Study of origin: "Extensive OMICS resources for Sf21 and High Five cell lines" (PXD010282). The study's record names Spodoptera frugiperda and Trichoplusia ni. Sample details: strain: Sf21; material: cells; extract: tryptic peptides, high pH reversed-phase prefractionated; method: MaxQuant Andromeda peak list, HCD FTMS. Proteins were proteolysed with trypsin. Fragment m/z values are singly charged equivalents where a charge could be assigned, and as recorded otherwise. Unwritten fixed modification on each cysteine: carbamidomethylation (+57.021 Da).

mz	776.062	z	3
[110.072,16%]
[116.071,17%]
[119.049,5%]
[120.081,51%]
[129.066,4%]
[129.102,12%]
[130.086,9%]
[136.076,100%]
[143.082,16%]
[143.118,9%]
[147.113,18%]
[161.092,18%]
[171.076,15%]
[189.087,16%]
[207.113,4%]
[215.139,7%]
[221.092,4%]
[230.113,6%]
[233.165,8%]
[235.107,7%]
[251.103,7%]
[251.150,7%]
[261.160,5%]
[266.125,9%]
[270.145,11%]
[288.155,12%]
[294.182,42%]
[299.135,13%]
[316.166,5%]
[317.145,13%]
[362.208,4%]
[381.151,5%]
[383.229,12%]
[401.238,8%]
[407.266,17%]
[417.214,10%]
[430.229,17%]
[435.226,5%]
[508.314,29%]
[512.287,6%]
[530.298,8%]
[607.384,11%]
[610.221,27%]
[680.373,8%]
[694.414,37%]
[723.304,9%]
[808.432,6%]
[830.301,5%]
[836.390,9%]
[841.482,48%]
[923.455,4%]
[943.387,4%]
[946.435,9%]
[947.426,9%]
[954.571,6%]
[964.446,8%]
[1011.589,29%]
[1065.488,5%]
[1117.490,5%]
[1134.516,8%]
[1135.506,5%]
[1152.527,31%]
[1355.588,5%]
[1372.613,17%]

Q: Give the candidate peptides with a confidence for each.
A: STQLIHQDNDYGLFSVTLFK (confidence 99%)

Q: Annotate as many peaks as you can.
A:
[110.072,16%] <Imm-H>
[116.071,17%] <?>
[119.049,5%] <?>
[120.081,51%] <Imm-F>
[129.066,4%] <?>
[129.102,12%] <y1-H2O>
[130.086,9%] <y1-NH3>
[136.076,100%] <Imm-Y>
[143.082,16%] <?>
[143.118,9%] <?>
[147.113,18%] <y1>
[161.092,18%] <a2>
[171.076,15%] <b2-H2O>
[189.087,16%] <b2>
[207.113,4%] <internal-FS-CO>
[215.139,7%] <internal-TL>
[221.092,4%] <internal-YG>
[230.113,6%] <internal-TQ>
[233.165,8%] <internal-LF-CO>
[235.107,7%] <internal-FS>
[251.103,7%] <?>
[251.150,7%] <internal-IH>
[261.160,5%] <internal-LF>
[266.125,9%] <internal-HQ>
[270.145,11%] <internal-SVT-H2O>
[288.155,12%] <internal-SVT>
[294.182,42%] <y2>
[299.135,13%] <b3-H2O>
[316.166,5%] <?>
[317.145,13%] <b3>
[362.208,4%] <internal-TLF>
[381.151,5%] <internal-HQD>
[383.229,12%] <?>
[401.238,8%] <internal-SVTL>
[407.266,17%] <y3>
[417.214,10%] <?>
[430.229,17%] <b4>
[435.226,5%] <internal-FSVT>
[508.314,29%] <y4>
[512.287,6%] <?>
[530.298,8%] <?>
[607.384,11%] <y5>
[610.221,27%] <?>
[680.373,8%] <b6>
[694.414,37%] <y6>
[723.304,9%] <?>
[808.432,6%] <b7>
[830.301,5%] <?>
[836.390,9%] <?>
[841.482,48%] <y7>
[923.455,4%] <b8>
[943.387,4%] <?>
[946.435,9%] <?>
[947.426,9%] <?>
[954.571,6%] <y8>
[964.446,8%] <?>
[1011.589,29%] <y9>
[1065.488,5%] <?>
[1117.490,5%] <?>
[1134.516,8%] <b10-H2O>
[1135.506,5%] <b10-NH3>
[1152.527,31%] <b10>
[1355.588,5%] <b12-NH3>
[1372.613,17%] <b12>

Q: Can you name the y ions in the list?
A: y1, y2, y3, y4, y5, y6, y7, y8 and y9.

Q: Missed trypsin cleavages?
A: Missed sites: 0.